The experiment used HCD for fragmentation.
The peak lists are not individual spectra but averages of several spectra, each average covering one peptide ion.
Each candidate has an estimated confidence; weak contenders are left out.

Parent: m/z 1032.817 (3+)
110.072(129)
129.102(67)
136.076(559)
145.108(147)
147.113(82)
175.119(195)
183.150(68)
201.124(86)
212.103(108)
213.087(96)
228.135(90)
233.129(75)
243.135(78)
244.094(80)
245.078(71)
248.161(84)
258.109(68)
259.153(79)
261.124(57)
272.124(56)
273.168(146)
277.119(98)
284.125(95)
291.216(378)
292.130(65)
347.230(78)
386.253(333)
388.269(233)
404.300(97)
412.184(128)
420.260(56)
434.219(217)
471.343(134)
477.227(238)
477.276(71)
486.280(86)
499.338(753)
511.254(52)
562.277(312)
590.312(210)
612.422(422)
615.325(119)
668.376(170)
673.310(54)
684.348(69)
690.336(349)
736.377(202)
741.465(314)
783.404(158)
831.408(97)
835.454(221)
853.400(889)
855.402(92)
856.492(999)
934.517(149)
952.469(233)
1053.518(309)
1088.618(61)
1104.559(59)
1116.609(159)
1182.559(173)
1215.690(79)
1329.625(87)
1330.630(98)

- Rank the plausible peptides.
  (itraq4)-QLIIEDPYYGNDSDFETVYQQC(cam)VR
Confidence: 0.99

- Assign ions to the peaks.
  imm(Y) at 136.076, intact tag at 145.108, y1 at 175.119, int TV at 201.124, int DP at 213.087, int PY-CO at 233.129, int IE at 243.135, int ED at 245.078, int PY at 261.124, b1 at 273.168, int FE at 277.119, int YQ at 292.130, b2 at 386.253, y3 at 434.219, a3 at 471.343, b3 at 499.338, y4 at 562.277, b4 at 612.422, y5-NH3 at 673.310, y5 at 690.336, b5 at 741.465, y6 at 853.400, b6 at 856.492, y7 at 952.469, y8 at 1053.518, a8 at 1088.618, b8 at 1116.609, y9 at 1182.559, y10 at 1329.625, y10 iso1 at 1330.630

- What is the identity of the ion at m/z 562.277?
  For m/z 562.277, the assignment is y4: the last 4 residues (QCVR), charge 1+.

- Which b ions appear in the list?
  b1, b2, b3, b4, b5, b6 and b8.